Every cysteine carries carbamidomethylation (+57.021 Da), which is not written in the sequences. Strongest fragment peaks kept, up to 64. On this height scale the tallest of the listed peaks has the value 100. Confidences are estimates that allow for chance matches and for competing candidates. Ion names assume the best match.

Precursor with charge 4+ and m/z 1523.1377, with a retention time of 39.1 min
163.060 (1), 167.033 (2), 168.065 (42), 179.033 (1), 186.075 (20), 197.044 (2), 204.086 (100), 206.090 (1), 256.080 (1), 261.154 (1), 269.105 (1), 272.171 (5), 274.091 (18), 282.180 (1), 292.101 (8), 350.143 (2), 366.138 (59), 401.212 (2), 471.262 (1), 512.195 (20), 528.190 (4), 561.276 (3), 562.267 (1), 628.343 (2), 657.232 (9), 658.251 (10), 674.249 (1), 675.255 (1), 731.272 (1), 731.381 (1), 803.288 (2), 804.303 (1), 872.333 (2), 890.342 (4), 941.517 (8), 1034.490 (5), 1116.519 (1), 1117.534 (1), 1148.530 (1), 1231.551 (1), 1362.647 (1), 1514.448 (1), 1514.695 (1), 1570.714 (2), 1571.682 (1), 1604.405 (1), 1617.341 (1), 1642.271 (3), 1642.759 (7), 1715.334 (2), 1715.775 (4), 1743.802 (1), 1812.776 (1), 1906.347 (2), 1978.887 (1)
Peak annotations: none made
Rank 1: unidentified
Neutral mass: 6088.522 Da

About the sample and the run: Proteins were proteolysed with trypsin. Fragment ions were generated by HCD.